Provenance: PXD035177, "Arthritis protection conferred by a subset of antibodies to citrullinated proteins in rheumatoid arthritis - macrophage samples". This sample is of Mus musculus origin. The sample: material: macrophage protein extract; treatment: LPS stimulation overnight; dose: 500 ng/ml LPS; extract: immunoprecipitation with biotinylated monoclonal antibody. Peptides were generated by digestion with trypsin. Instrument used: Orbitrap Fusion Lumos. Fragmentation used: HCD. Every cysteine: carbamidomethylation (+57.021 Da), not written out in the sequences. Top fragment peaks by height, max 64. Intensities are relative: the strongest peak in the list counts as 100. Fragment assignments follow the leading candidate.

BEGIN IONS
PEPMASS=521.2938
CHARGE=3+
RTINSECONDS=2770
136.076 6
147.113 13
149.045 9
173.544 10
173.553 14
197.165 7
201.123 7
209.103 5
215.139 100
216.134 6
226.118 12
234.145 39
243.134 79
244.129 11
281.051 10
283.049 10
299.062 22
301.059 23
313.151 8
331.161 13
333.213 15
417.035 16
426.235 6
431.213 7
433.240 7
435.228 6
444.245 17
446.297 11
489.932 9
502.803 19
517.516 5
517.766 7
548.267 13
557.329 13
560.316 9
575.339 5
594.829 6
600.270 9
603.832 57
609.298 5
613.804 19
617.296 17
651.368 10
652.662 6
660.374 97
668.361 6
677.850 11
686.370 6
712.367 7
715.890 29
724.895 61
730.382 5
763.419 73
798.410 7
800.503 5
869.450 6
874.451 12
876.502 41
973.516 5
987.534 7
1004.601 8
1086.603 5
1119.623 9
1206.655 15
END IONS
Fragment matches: {"147.113": "y_1", "234.145": "y_2", "333.213": "y_3", "446.297": "y_4", "575.339": "y_5", "763.419": "y_7", "876.502": "y_8", "1004.601": "y_9", "502.803": "y_9++", "1119.623": "y_10", "560.316": "y_10++", "1206.655": "y_11", "603.832": "y_11++", "660.374": "y_12++", "724.895": "y_13++", "243.134": "b_2", "686.370": "b_6", "987.534": "b_9", "216.134": "y_2-H2O", "557.329": "y_5-H2O", "594.829": "y_11-H2O++", "651.368": "y_12-H2O++", "715.890": "y_13-H2O++", "668.361": "b_6-H2O", "215.139": "a_2", "201.123": "internal IS", "244.129": "internal DK", "313.151": "internal SDK-H2O", "331.161": "internal SDK", "431.213": "internal ITSE", "444.245": "internal ISDK"}
Sequence: IEISDKITSELVSK (secure)
Share of listed intensity explained: 72%
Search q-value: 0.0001
Taxon: Mus musculus
Residues the ladder does not order: T8-S9
Likely interfering peptide: KLEMDLKDLEAHIDTANK (4+, m/z 521.77): y_4 433.240, y_5 548.267, b_5 617.296, b_6 730.382, y_7 798.410, y_8 869.450